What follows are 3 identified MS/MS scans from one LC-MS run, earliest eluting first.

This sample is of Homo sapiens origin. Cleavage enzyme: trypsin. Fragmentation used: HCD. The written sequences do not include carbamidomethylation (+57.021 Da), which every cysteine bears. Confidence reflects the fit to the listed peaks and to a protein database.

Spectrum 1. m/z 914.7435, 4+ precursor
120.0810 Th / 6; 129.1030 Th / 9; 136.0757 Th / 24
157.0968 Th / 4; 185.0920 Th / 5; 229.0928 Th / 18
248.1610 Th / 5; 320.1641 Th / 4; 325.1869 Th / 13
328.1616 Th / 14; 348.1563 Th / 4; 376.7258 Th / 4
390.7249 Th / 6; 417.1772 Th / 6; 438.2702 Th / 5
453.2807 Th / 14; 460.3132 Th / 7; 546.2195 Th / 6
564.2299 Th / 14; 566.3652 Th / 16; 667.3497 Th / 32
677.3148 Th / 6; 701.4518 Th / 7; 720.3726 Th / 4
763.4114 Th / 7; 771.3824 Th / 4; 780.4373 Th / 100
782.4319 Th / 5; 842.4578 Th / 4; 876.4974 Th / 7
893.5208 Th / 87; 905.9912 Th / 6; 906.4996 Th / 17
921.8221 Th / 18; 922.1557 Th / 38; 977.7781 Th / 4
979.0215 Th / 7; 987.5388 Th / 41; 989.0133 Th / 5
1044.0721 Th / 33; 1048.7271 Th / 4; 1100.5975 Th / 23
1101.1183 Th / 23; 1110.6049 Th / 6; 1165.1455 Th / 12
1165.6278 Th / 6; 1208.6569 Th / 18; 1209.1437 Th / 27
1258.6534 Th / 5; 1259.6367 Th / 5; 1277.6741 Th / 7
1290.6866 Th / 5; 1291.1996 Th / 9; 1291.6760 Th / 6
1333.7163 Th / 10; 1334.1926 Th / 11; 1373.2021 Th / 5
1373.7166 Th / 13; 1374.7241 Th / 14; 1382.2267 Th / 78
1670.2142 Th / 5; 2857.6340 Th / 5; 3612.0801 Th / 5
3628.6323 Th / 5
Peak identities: 120.0810 [immonium F]; 129.1030 [y1-H2O]; 136.0757 [immonium Y]; 157.0968 [internal GV]; 185.0920 [internal PS]; 229.0928 [b3]; 248.1610 [y2]; 325.1869 [internal PNI]; 328.1616 [b4]; 348.1563 [internal PSY]; 390.7249 [b8^2]; 438.2702 [internal PNII]; 453.2807 [internal KPNI]; 460.3132 [y4]; 564.2299 [internal PSYSE]; 667.3497 [b7]; 677.3148 [internal PSYSEL]; 701.4518 [y6]; 720.3726 [b14-NH3^2]; 763.4114 [b8-NH3]; 780.4373 [b8]; 876.4974 [b9-NH3]; 893.5208 [b9]; 905.9912 [y15^2]; 921.8221 [y23^3]; 922.1557 [y23^3 13C]; 979.0215 [y16-NH3^2]; 987.5388 [y16^2]; 1044.0721 [y17^2]; 1100.5975 [y18^2]; 1165.1455 [y19^2]; 1208.6569 [y20^2]; 1333.7163 [y22^2]; 1373.2021 [y23-H2O^2]; 1373.7166 [y23-NH3^2]; 1382.2267 [y23^2]
Sequence: NGGVKPNIIPSYSELIYYFRAPSMKELQVLTK
Match confidence: 90%
Molecular formula: C169H267N41O47S
Calculated mass: 3654.9484 Da
Intensity explained: 76%
Organism: Homo sapiens

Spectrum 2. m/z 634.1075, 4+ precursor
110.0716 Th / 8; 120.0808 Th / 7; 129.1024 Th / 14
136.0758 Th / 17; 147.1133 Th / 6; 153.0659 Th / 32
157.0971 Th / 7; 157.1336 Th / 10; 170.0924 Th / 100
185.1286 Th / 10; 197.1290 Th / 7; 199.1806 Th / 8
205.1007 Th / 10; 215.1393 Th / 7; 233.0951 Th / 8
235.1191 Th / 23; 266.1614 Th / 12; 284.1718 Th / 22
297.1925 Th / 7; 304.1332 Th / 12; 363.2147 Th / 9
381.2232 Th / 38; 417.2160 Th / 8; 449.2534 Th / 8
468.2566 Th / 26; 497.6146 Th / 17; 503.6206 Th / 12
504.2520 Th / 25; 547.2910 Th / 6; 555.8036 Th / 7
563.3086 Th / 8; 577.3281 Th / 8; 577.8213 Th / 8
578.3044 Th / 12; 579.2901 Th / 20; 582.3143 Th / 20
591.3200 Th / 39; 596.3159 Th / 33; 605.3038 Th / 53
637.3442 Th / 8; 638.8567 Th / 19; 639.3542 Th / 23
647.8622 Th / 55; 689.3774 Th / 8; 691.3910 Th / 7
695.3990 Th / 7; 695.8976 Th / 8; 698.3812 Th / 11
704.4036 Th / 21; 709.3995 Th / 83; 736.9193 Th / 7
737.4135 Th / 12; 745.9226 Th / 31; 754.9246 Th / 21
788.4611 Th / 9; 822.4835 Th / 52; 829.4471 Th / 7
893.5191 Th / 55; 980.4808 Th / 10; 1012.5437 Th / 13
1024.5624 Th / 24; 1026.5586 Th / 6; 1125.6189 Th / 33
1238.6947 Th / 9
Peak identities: 110.0716 [immonium H]; 129.1024 [y1-H2O]; 136.0758 [immonium Y]; 147.1133 [y1]; 157.1336 [internal IA-CO]; 185.1286 [internal IA]; 197.1290 [internal IT-H2O]; 205.1007 [internal TM-CO]; 215.1393 [internal IT]; 233.0951 [internal TM]; 235.1191 [internal PH]; 266.1614 [y2-H2O]; 284.1718 [y2]; 297.1925 [internal PAK]; 304.1332 [internal TMA]; 363.2147 [y3-H2O]; 381.2232 [y3]; 417.2160 [internal ITMA]; 449.2534 [b4-H2O]; 468.2566 [y4]; 547.2910 [b5-NH3]; 563.3086 [y10^2]; 578.3044 [y5-H2O]; 579.2901 [y5-NH3]; 596.3159 [y5]; 639.3542 [b12-H2O^2]; 691.3910 [y6-H2O]; 695.8976 [b13-H2O^2]; 709.3995 [y6]; 822.4835 [y7]; 893.5191 [y8]; 980.4808 [b9-H2O]; 1024.5624 [y9]; 1125.6189 [y10]; 1238.6947 [y11]
Sequence: (+42.01)-QPAKPPSSYIALITMAILQSPHK
Match confidence: 90%
Molecular formula: C116H189N29O32S
Calculated mass: 2532.3774 Da
Intensity explained: 53%
Organism: Homo sapiens

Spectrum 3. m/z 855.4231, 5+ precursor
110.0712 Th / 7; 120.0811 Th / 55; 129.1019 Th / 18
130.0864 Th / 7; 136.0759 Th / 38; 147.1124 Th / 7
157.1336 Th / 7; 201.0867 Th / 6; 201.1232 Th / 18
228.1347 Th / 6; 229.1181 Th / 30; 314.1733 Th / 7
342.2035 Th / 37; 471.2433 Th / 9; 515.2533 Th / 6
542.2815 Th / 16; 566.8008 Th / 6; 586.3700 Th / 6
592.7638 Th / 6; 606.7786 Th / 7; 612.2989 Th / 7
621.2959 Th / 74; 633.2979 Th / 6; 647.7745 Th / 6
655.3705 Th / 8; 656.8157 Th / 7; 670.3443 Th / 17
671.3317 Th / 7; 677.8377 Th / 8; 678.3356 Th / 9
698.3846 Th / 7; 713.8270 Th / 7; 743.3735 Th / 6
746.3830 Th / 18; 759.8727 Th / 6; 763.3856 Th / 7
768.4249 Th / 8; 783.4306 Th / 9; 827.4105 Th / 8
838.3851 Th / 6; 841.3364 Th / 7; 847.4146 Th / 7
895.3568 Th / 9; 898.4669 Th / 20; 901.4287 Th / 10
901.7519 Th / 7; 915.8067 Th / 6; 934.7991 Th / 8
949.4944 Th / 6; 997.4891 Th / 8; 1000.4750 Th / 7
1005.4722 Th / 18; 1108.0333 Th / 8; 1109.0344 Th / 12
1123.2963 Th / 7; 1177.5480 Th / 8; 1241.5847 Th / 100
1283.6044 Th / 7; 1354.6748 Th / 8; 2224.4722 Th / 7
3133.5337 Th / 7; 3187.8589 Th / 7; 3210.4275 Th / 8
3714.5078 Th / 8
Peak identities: 110.0712 [immonium H]; 120.0811 [immonium F]; 129.1019 [y1-H2O]; 130.0864 [y1-NH3]; 136.0759 [immonium Y]; 147.1124 [y1]; 201.0867 [internal EA]; 201.1232 [a2]; 228.1347 [internal NL]; 229.1181 [b2]; 314.1733 [internal IEA]; 342.2035 [b3]; 471.2433 [internal DLIE]; 515.2533 [y9^2]; 612.2989 [y11-H2O^2]; 621.2959 [y11^2]; 655.3705 [b6]; 677.8377 [y12^2]; 678.3356 [y12^2 13C]; 698.3846 [y6]; 783.4306 [b8]; 827.4105 [y7]; 898.4669 [y8]; 1005.4722 [y27^3]; 1108.0333 [y20^2]; 1241.5847 [y11]; 1354.6748 [y12]
Sequence: IDLIEAGAFTNLDVVFMAHPSQENAAYLPDMAEHDVTVK as its M+1 isotope
Match confidence: 85%
Could also be: something else, 15%
Molecular formula: C190H291N47O61S2
Calculated mass: 4271.0555 Da
Intensity explained: 64%
Organism: Homo sapiens